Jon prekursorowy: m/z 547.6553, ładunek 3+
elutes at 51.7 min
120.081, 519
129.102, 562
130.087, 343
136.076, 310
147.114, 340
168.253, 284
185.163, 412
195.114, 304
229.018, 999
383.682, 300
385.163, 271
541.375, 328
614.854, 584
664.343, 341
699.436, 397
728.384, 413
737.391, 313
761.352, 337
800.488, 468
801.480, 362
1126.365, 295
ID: KRPQSMLTSAPALLK (strong)
Formula: C72H129N21O20S
Theoretical neutral mass: 1639.9443 Da
Intensity explained: 34%
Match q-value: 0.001
Protein match: Connector enhancer of kinase suppressor of ras 2 (CNKSR2, Q8WXI2)
Protein positions: 295-309
Taxon: Homo sapiens
Residues whose order the peaks leave open: K1-M6, S9-A10, P11-L14
Explained peaks:
147.114,y1
541.375,y5
699.436,y7
800.488,y8
728.384,b6
129.102,y1-H2O
130.087,y1-NH3

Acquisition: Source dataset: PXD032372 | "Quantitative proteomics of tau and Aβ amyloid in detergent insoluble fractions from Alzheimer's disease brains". The sample was sourced from Homo sapiens. Sample details: material: frontal cortex; clinical group: Alzheimer's disease. Proteolytic enzyme: trypsin. Spectra were acquired by HCD fragmentation; the instrument was Orbitrap Eclipse.